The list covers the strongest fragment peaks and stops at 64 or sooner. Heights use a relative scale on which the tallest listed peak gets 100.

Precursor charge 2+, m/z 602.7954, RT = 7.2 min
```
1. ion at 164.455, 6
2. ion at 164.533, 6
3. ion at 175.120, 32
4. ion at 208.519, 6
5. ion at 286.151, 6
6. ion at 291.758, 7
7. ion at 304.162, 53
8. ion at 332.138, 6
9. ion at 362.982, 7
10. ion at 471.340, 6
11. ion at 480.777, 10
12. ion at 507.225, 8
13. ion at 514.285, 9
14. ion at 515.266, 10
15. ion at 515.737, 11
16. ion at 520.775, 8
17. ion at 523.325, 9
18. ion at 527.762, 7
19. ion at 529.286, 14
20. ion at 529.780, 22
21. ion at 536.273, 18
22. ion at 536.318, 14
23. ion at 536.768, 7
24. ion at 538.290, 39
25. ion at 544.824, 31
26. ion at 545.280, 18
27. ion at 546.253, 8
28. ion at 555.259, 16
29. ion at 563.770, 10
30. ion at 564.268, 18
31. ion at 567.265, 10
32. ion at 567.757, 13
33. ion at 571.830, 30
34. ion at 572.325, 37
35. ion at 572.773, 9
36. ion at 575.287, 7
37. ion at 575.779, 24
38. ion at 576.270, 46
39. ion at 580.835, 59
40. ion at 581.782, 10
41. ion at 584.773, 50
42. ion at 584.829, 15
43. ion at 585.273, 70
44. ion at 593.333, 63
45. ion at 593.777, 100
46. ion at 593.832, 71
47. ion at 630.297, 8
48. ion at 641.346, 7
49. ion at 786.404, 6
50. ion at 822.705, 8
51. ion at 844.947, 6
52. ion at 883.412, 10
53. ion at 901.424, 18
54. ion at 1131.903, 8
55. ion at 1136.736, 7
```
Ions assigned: y1 +R (175.12), y2 +E (304.16), y4 +RD (575.29), y8²⁺ (545.28), b4 (515.27), b5 +D (630.30), b6 +R (786.40), b7 +D (901.42), b8²⁺ +E (515.74), y2-H2O (286.15), y8-H2O²⁺ (536.27), y8-NH3²⁺ (536.77), b7-H2O (883.41), b8-NH3²⁺ (507.23)
Best hit: DRSRDRDER, probability 0.99
Modifications: none
Molecular formula: C44H77N21O19
Theoretical neutral mass: 1203.5705 Da
Error: +4.8 ppm
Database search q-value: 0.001
Source protein: Cleavage and polyadenylation specificity factor subunit 6 (LOC113500207, A0A7E5W943)
Neutral mass: 1203.576 Da
Stretches of unproven order: R2-R4

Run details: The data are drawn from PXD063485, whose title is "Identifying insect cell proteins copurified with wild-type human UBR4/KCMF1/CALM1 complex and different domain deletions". This one is from Trichoplusia ni. The sample: strain: High Five cells; material: purified recombinant human UBR4/KCMF1/CALM1 complex with copurified insect proteins; extract: HisTrap affinity and size-exclusion purification. Protein digestion was performed with Asp-N. MS instrument: Orbitrap Exploris 480 | fragmentation: HCD.